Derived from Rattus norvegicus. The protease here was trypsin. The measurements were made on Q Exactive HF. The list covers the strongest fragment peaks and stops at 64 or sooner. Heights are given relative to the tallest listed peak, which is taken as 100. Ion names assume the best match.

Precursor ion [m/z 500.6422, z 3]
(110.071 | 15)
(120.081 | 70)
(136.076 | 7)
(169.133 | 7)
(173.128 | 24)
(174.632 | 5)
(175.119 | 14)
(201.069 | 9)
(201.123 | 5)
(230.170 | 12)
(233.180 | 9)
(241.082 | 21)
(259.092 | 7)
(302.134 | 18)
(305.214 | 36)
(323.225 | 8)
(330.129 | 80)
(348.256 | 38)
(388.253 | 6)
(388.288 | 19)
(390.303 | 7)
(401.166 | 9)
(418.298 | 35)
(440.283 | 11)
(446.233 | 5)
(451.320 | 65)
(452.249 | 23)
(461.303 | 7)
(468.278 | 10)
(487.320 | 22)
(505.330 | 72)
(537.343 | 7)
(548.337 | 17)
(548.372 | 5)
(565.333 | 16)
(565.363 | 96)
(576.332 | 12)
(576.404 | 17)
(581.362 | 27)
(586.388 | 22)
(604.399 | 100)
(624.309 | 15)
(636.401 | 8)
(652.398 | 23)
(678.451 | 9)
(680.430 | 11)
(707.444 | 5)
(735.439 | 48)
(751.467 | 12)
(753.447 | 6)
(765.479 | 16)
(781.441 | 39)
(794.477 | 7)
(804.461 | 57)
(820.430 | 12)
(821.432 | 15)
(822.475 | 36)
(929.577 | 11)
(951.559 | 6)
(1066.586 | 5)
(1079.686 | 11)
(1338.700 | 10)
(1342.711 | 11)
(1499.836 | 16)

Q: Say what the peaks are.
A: 451.320: y1 +K[+304.2071], 565.363: y2 +N, 678.451: y3 +I, 765.479: y4 +S, 418.298: b1 +[+304.2071]-L, 505.330: b2 +S, 604.399: b3 +V, 735.439: b4 +M, 822.475: b5 +S, 548.337: y2-NH3, 487.320: b2-H2O, 586.388: b3-H2O, 804.461: b5-H2O, 390.303: a1, 576.404: a3, 707.444: a4, 794.477: a5, 173.128: internal SI-CO, 201.123: internal SI, 305.214: intact tag

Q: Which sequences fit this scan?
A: [+304.2071]-LSVMSINK[+304.2071]
Est. probability: 0.99
Close rivals: none found